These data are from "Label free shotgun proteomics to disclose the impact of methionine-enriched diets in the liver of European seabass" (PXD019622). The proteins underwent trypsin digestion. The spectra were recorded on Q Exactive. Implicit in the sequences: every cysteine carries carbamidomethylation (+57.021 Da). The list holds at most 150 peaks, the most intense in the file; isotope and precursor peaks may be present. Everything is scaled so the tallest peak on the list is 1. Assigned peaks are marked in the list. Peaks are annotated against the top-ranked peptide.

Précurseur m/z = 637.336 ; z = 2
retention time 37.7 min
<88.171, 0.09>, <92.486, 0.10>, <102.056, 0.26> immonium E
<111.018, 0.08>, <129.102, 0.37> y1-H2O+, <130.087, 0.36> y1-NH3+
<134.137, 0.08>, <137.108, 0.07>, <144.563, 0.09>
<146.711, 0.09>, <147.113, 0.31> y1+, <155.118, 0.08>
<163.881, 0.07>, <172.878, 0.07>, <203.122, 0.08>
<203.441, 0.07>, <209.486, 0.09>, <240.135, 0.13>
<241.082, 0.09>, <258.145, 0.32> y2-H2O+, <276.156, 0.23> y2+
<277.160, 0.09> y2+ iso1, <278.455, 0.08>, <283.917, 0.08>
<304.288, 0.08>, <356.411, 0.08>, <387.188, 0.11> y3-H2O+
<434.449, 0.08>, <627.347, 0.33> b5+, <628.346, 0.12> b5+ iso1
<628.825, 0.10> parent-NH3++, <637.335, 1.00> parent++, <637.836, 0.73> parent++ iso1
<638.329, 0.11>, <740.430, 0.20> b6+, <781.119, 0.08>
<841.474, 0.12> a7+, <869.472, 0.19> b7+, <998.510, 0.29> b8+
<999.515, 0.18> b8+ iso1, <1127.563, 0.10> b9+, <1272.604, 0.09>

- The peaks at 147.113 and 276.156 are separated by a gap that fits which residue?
  Gap 129.043: glutamate (E), residue mass 129.043.

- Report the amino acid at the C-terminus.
  Lysine [K].

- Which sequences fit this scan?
  RVELELEEEK (99%)

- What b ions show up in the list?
  b5, b6, b7, b8 and b9.

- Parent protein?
  Cingulin (LOC127366716, A0A8C4F1Y5), residues 988 to 997.

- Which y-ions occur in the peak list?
  y1 and y2.

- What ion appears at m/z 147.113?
  At m/z 147.113 the ion is y1+, which denotes the last residue (K), charge 1+.